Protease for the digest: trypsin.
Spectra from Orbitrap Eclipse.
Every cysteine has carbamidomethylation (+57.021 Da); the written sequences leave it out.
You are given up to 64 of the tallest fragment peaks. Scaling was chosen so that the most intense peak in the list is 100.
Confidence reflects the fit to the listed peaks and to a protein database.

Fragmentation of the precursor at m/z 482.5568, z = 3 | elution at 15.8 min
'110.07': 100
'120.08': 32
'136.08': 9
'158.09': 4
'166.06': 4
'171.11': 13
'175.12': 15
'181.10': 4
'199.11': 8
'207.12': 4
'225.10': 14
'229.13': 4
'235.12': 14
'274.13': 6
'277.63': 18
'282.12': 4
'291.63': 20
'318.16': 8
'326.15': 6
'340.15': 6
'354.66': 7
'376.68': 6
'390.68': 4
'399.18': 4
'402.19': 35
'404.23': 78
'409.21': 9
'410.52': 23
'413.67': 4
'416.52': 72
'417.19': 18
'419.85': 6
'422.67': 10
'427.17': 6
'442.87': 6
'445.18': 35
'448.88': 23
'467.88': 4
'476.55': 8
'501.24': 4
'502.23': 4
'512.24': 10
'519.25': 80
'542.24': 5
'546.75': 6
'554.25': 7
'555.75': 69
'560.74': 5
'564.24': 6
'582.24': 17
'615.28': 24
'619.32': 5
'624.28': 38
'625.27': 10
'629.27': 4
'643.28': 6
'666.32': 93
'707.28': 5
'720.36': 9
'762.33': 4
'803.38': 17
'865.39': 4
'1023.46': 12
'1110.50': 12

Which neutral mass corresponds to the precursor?
From (m/z − 1.00728) × 3 we get 1444.649 Da.

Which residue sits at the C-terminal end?
Arginine, R.

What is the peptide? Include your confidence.
TPHSGYHFDGTAR
Probability: 0.99

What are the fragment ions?
110.07: Imm-H
120.08: Imm-F
136.08: Imm-Y
158.09: y1-NH3
171.11: a2
175.12: y1
181.10: b2-H2O
199.11: b2
207.12: int. PH-CO
225.10: int. HS
229.13: y2-NH3
235.12: int. PH
282.12: int. HSG
318.16: b3-H2O
390.68: b7^2
402.19: y7^2
404.23: y4
416.52: y11^3
445.18: int. HSGY
448.88: y12^3
476.55: prec-H2O^3
501.24: y5-H2O
502.23: y5-NH3
512.24: y9^2
519.25: y5
542.24: int. PHSGY
546.75: y10-H2O^2
555.75: y10^2
615.28: y11-H2O^2
624.28: y11^2
625.27: b6-H2O
643.28: b6
666.32: y6
762.33: b7-H2O
803.38: y7
1023.46: y9
1110.50: y10